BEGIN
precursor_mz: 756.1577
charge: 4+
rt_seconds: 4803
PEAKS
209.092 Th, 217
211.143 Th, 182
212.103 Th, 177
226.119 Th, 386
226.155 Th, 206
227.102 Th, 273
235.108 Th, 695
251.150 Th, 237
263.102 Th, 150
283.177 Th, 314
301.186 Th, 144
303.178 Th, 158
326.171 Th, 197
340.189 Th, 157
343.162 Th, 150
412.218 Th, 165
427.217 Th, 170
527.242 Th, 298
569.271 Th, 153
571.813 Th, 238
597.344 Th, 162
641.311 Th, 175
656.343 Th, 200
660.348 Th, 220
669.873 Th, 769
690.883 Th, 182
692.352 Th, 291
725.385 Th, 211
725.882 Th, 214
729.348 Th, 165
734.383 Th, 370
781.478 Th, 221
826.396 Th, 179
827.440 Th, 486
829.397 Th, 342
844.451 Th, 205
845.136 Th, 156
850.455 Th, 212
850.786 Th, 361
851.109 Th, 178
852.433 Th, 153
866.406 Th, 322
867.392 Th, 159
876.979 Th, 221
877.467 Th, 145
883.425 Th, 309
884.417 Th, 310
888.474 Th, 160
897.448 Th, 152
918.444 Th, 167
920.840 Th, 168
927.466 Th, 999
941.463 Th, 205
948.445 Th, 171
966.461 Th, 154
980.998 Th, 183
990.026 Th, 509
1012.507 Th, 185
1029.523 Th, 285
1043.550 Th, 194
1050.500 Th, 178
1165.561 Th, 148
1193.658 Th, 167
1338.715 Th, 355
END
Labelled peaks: {"669.873": "y12^2+", "235.108": "a2", "990.026": "y18^2+", "827.440": "y15^2+", "734.383": "y13^2+", "850.786": "y23^3+ M+1", "1338.715": "y12", "829.397": "y7", "692.352": "y6", "1029.523": "y9", "571.813": "y10^2+", "876.979": "y16^2+", "660.348": "y18^3+", "725.882": "y13-NH3^2+", "850.455": "y23^3+", "725.385": "y13-H2O^2+", "326.171": "PEV internal", "1012.507": "y9-NH3", "980.998": "y18-H2O^2+", "641.311": "PEVSVE internal", "427.217": "PLES internal", "263.102": "b2"}
Leading candidate: DFPLESIKLPEVSVEPVLTVHSENKSK
ID confidence: 90%
Theoretical neutral mass: 3020.6070 Da
Backbone bonds with an ion: 11 of 26
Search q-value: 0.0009
Protein's organism: Mus musculus
Measured neutral mass: 3020.602 Da
Order not shown by the fragments: D1-F2, P3-L4, E5-L9, P10-E11, S13-V14, P16-V17, T19-V20, S22-K27

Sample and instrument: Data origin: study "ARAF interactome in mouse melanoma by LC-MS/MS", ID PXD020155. Species of origin: Mus musculus. The sample: strain: NRAS-mutated mouse melanoma cells; material: cultured melanoma cells; medium: HAM F-12 with 10% fetal bovine serum; extract: anti-ARAF immunoprecipitation, on-bead tryptic digest. The peptides come from proteins digested with trypsin. MS2 spectra: HCD, acquired on Q Exactive HF-X.